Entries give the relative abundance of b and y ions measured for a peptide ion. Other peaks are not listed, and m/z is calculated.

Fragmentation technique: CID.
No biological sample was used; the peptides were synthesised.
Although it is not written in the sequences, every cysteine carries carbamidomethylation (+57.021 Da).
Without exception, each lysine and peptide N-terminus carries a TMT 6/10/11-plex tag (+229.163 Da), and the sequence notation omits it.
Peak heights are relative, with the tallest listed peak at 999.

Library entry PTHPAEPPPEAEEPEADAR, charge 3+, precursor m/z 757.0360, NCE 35
{246.1561, 30} y2
{367.2133, 20} b5++
{432.2201, 60} y4
{480.2610, 60} b7++
{528.7874, 20} b8++
{565.3296, 90} b3
{607.2702, 50} y11++
{641.8351, 20} b10++
{655.7966, 110} y12++
{658.3155, 60} y6
{677.3536, 20} b11++
{704.3230, 999} y13++
{733.4194, 60} b5
{741.8749, 20} b12++
{787.3581, 20} y7
{806.3962, 60} b13++
{852.8892, 50} y16++
{862.4620, 440} b6
{916.4007, 20} y8
{919.4439, 10} b15++
{959.5148, 20} b7
{987.4378, 20} y9
{1012.4760, 70} b17++
{1213.5331, 30} y11
{1310.5859, 30} y12
{1407.6387, 30} y13

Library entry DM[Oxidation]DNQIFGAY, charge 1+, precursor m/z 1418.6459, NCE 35
{492.2325, 10} b2
{607.2595, 200} b3
{721.3024, 50} b4
{812.3937, 10} y7
{849.3610, 300} b5
{962.4451, 500} b6
{1074.4561, 30} y9
{1109.5134, 549} b7
{1166.5349, 260} b8
{1237.5720, 999} b9

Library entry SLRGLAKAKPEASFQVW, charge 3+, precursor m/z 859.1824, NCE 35
{592.8976, 55} b7++
{628.4162, 55} b8++
{660.8611, 111} y9++
{666.3246, 222} y5
{807.0451, 610} b9++
{827.5300, 55} b6
{920.0928, 333} b11++
{955.6113, 55} b12++
{963.4570, 55} y8
{999.1274, 166} b13++
{1072.6616, 222} b14++
{1073.6305, 222} y15++
{1136.6909, 999} b15++
{1186.2251, 222} b16++

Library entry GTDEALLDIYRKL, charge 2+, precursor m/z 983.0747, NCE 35
{287.1917, 81} b1
{388.2393, 54} b2
{489.3598, 81} y2
{503.2663, 324} b3
{575.3633, 54} y7++
{631.9053, 54} y8++
{632.3089, 162} b4
{645.4609, 54} y3
{667.4239, 108} y9++
{703.3460, 162} b5
{731.9452, 216} y10++
{738.8984, 162} b11++
{789.4587, 81} y11++
{808.5242, 162} y4
{816.4301, 216} b6
{839.9825, 189} y12++
{917.5273, 945} b12++
{921.6083, 999} y5
{929.5141, 243} b7
{1036.6353, 135} y6
{1044.5410, 864} b8
{1149.7194, 189} y7
{1157.6251, 54} b9
{1262.8033, 108} y8
{1320.6885, 81} b10
{1333.8405, 135} y9
{1462.8831, 243} y10
{1476.7896, 54} b11
{1577.9100, 27} y11

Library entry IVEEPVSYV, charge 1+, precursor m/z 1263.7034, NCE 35
{442.3227, 120} b2
{564.3028, 50} y5
{571.3653, 360} b3
{700.4079, 999} b4
{797.4606, 160} b5
{896.5291, 480} b6
{921.4564, 10} y8
{983.5611, 400} b7
{1146.6244, 320} b8

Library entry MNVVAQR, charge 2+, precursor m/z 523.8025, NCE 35
{175.1190, 300} y1
{286.6794, 20} y5++
{303.1775, 50} y2
{361.2107, 200} b1
{374.2146, 80} y3
{473.2831, 200} y4
{475.2536, 260} b2
{572.3515, 120} y5
{574.3220, 759} b3
{673.3904, 999} b4
{686.3944, 460} y6
{744.4276, 739} b5
{872.4861, 529} b6

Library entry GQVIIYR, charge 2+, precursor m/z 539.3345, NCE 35
{175.1190, 290} y1
{287.1917, 60} b1
{332.2130, 160} y5++
{338.1823, 80} y2
{415.2502, 170} b2
{451.2664, 80} y3
{514.3187, 480} b3
{564.3504, 110} y4
{627.4027, 879} b4
{663.4188, 190} y5
{740.4868, 999} b5
{791.4774, 80} y6
{903.5501, 500} b6

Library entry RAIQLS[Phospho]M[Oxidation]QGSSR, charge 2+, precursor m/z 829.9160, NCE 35
{262.1510, 40} y2
{349.1830, 40} y3
{386.2713, 150} b1
{406.2045, 80} y4
{457.3084, 130} b2
{534.2631, 60} y5
{545.2234, 30} y9++
{563.2881, 40} b7++
{570.3925, 240} b3
{601.7654, 30} y10++
{627.3174, 330} b8++
{637.2839, 40} y11++
{655.8281, 430} b9++
{681.2985, 370} y6
{698.4510, 250} b4
{699.3441, 120} b10++
{742.8601, 90} b11++
{811.5352, 999} b5
{848.2968, 150} y7
{961.3809, 80} y8
{978.5335, 10} b6
{1089.4395, 30} y9
{1125.5688, 30} b7
{1202.5236, 40} y10
{1253.6274, 80} b8
{1273.5607, 120} y11
{1310.6489, 20} b9
{1484.7130, 50} b11

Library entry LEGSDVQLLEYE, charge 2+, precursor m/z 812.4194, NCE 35
{311.1237, 386} y2
{343.2543, 136} b1
{440.1664, 159} y3
{472.2969, 68} b2
{529.3184, 45} b3
{553.2504, 159} y4
{616.3503, 68} b4
{666.3345, 272} y5
{731.3773, 182} b5
{794.3931, 999} y6
{830.4457, 295} b6
{893.4615, 45} y7
{958.5043, 431} b7
{1008.4884, 68} y8
{1071.5884, 318} b8
{1095.5204, 341} y9
{1152.5419, 45} y10
{1184.6724, 545} b9
{1281.5845, 114} y11
{1313.7150, 772} b10

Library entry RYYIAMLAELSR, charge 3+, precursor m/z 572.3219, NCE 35
{175.1190, 60} y1
{188.1212, 30} y3++
{262.1510, 10} y2
{288.1610, 10} y5++
{344.7030, 999} y6++
{356.7026, 20} b3++
{375.2350, 80} y3
{386.2713, 30} b1
{413.2447, 40} b4++
{448.7632, 60} b5++
{502.2839, 30} y9++
{504.2776, 100} y4
{514.2834, 220} b6++
{549.3347, 40} b2
{606.3441, 110} b8++
{665.3472, 10} y11++
{670.8654, 220} b9++
{688.3988, 80} y6
{712.3979, 20} b3
{727.4073, 60} b10++
{770.9234, 70} b11++
{819.4393, 50} y7
{825.4821, 20} b4
{890.4764, 30} y8
{896.5192, 30} b5
{1027.5597, 40} b6

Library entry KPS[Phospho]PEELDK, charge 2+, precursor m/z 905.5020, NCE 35
{376.2757, 270} y1
{491.3027, 30} y2
{563.7651, 10} y7++
{587.4281, 999} b1
{604.3867, 80} y3
{684.4809, 10} b2
{717.8677, 230} b8++
{733.4293, 110} y4
{851.4792, 20} b3
{862.4719, 20} y5
{959.5247, 500} y6
{1077.5746, 50} b5
{1126.5231, 250} y7
{1206.6172, 40} b6
{1223.5758, 500} y8
{1319.7013, 20} b7
{1434.7281, 200} b8

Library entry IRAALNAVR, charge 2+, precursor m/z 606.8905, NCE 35
{175.1190, 210} y1
{230.1373, 190} y4++
{274.1874, 20} y2
{322.1979, 10} y6++
{343.2543, 120} b1
{345.2245, 60} y3
{357.7165, 20} y7++
{377.7605, 30} b5++
{434.7820, 140} b6++
{435.7670, 90} y8++
{459.2674, 40} y4
{470.3005, 490} b7++
{499.3554, 280} b2
{519.8347, 589} b8++
{570.3925, 120} b3
{572.3515, 60} y5
{641.4296, 30} b4
{643.3886, 80} y6
{714.4257, 330} y7
{754.5137, 80} b5
{868.5566, 90} b6
{870.5268, 40} y8
{939.5937, 130} b7
{1038.6621, 999} b8

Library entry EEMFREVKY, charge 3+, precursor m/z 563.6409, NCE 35
{182.0812, 20} y1
{359.2128, 50} b1
{461.7363, 150} b5++
{462.2792, 50} y5++
{488.2554, 170} b2
{526.2576, 80} b6++
{535.8134, 110} y6++
{539.3391, 170} y2
{601.3337, 330} y7++
{619.2959, 130} b3
{638.4075, 110} y3
{665.8550, 150} y8++
{766.3643, 999} b4
{767.4501, 899} y4